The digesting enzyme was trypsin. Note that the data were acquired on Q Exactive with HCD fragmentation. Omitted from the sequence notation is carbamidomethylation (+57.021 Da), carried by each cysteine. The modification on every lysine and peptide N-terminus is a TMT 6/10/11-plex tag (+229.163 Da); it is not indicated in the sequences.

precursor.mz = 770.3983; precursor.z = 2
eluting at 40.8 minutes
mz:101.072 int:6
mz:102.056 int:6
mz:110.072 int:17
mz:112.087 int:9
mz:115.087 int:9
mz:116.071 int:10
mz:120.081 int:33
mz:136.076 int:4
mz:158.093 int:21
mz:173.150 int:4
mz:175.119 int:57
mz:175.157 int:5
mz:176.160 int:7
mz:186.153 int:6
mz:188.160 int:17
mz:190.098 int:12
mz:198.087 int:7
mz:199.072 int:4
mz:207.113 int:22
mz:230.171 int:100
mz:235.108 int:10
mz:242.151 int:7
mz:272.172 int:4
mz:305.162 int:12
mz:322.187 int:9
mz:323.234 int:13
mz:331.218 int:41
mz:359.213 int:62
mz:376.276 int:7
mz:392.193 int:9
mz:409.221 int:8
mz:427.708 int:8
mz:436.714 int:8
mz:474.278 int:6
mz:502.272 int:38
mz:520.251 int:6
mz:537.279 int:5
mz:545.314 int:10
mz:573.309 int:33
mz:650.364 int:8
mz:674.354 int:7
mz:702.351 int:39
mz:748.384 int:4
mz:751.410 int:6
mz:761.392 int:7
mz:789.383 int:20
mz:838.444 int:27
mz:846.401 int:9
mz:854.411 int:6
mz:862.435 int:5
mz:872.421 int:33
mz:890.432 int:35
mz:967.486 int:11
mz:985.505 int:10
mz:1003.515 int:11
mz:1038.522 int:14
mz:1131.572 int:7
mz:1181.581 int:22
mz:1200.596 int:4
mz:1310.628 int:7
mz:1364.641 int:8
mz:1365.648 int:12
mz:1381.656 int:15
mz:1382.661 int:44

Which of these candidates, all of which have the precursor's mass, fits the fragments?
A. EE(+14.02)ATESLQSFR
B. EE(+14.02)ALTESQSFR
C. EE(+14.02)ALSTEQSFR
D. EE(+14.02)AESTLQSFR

Candidate D: EE(+14.02)AESTLQSFR.

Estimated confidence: 0.90
Fragment matches: immonium Q = 101.07 | immonium E = 102.06 | immonium R-NH3 = 112.09 | immonium F = 120.08 | y_1-NH3 = 158.09 | y_1 = 175.12 | int. SF-CO = 207.11 | intact tag = 230.17 | int. SF = 235.11 | int. LQ = 242.15 | y_2-NH3 = 305.16 | y_2 = 322.19 | a_1 = 331.22 | b_1 = 359.21 | y_3-NH3 = 392.19 | y_3 = 409.22 | a_2 = 474.28 | b_2 = 502.27 | y_4-NH3 = 520.25 | y_4 = 537.28 | a_3 = 545.31 | b_3 = 573.31 | y_5 = 650.36 | a_4 = 674.35 | b_4 = 702.35 | y_6 = 751.41 | prec-H2O(2+) = 761.39 | b_5 = 789.38 | y_7 = 838.44 | a_6 = 862.44 | b_6-H2O = 872.42 | b_6 = 890.43 | y_8 = 967.49 | b_7-H2O = 985.51 | b_7 = 1003.52 | y_9 = 1038.52 | b_8 = 1131.57 | y_10 = 1181.58 | b_9-H2O = 1200.60